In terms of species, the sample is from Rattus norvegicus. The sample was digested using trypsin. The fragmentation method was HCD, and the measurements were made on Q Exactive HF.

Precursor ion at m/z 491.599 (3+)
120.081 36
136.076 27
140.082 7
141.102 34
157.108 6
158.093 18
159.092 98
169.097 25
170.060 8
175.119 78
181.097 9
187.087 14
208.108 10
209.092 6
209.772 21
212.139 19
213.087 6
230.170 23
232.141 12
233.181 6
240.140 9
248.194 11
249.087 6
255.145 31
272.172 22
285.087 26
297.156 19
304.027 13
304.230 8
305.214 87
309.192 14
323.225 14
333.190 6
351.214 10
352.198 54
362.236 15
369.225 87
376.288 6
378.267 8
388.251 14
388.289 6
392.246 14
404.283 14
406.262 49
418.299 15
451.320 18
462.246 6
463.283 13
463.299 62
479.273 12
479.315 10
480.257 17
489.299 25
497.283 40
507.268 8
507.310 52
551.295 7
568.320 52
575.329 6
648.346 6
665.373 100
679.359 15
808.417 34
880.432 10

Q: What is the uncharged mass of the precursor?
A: Computed: 1471.775 Da. Method: (m/z − 1.00728) × 3.

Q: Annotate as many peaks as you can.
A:
int PA-CO 141.102
y1-H2O 157.108
y1-NH3 158.093
imm W 159.092
int PA 169.097
y1 175.119
int DP 213.087
y2-NH3 255.145
y2 272.172
int PAQ 297.156
tag ion 305.214
y6^2+ 333.190
y3-H2O 351.214
y3-NH3 352.198
y3 369.225
a1 378.267
b1 406.262
y4-H2O 479.273
a2 479.315
y4-NH3 480.257
b2-H2O 489.299
y4 497.283
b2 507.310
y5-NH3 551.295
y5 568.320
y6-NH3 648.346
y6 665.373
b4 808.417

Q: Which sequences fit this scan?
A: [TMTpro]-TTWDPAQPPR
Probability: 99%

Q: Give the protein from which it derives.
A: Cytochrome P450 2D1 (Cyp2d1, P10633), residues 263 to 272; it is shared, with other genes numbering 2.

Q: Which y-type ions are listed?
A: y1, y2, y3, y4, y5 and y6.

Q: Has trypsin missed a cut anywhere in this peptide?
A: None.

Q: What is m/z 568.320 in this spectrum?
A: Ion y5 is the peak at m/z 568.320: the last 5 residues (AQPPR), charge 1+.